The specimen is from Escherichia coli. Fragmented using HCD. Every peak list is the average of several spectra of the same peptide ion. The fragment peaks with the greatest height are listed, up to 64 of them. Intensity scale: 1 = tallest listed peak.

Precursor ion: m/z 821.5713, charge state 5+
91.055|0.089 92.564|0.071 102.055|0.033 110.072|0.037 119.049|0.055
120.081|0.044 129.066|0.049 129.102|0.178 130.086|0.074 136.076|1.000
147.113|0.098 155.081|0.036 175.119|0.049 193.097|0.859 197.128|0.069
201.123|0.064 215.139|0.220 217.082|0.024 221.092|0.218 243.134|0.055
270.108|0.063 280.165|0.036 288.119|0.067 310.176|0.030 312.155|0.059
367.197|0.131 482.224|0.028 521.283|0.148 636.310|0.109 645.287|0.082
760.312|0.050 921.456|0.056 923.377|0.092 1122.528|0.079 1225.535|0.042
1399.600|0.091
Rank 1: GYATDIEMIGIEDGIVEFHRNNETTSC(cam)KYDYDGYK [90%]
Modified residues: carbamidomethylation on C27
Calculated monoisotopic mass: 4102.8201 Da
Bonds covered: 8 of 34
Organism: Escherichia coli
Marked peaks:
91.055|0.089 [unknown] 92.564|0.071 [unknown] 102.055|0.033 [imm E] 110.072|0.037 [imm H] 119.049|0.055 [unknown]
120.081|0.044 [imm F] 129.066|0.049 [unknown] 129.102|0.178 [y1-H2O] 130.086|0.074 [y1-NH3] 136.076|1.000 [imm Y]
147.113|0.098 [y1] 155.081|0.036 [unknown] 175.119|0.049 [unknown] 193.097|0.859 [a2] 197.128|0.069 [unknown]
201.123|0.064 [unknown] 215.139|0.220 [IE-CO internal] 217.082|0.024 [TD internal] 221.092|0.218 [b2] 243.134|0.055 [IE internal]
270.108|0.063 [ATD-H2O internal] 280.165|0.036 [unknown] 288.119|0.067 [ATD internal] 310.176|0.030 [y2] 312.155|0.059 [unknown]
367.197|0.131 [y3] 482.224|0.028 [y4] 521.283|0.148 [unknown] 636.310|0.109 [unknown] 645.287|0.082 [y5]
760.312|0.050 [y6] 921.456|0.056 [unknown] 923.377|0.092 [y7] 1122.528|0.079 [unknown] 1225.535|0.042 [unknown]
1399.600|0.091 [unknown]